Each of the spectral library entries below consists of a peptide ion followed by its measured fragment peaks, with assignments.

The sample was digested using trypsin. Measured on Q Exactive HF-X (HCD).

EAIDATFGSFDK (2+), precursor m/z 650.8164
> 102.056 | 6 = a1
> 120.083 | 5 = Imm-F
> 129.104 | 7 = y1-H2O
> 147.115 | 6 = y1
> 155.084 | 15
> 157.136 | 7
> 173.094 | 46 = a2
> 183.079 | 29 = b2-H2O
> 201.090 | 74 = b2
> 201.125 | 7 = int(ID-CO)
> 229.121 | 24 = int(ID)
> 262.143 | 14 = y2
> 268.169 | 20
> 270.112 | 5 = int(DAT-H2O)
> 274.191 | 9
> 288.122 | 6 = int(DAT)
> 296.164 | 21 = b3-H2O
> 300.160 | 12 = int(AID)
> 300.948 | 5
> 314.174 | 4 = b3
> 365.187 | 14
> 383.198 | 6
> 387.157 | 6
> 409.215 | 16 = y3
> 411.193 | 33 = b4-H2O
> 482.229 | 8 = b5-H2O
> 496.247 | 15 = y4
> 553.269 | 46 = y5
> 554.265 | 7
> 565.270 | 10
> 583.282 | 6 = b6-H2O
> 675.352 | 6
> 700.340 | 49 = y6
> 801.389 | 61 = y7
> 806.385 | 5
> 854.416 | 8 = y8-H2O
> 872.426 | 49 = y8
> 969.446 | 13 = y9-H2O
> 987.455 | 100 = y9
> 1100.541 | 27 = y10
ID confidence: firm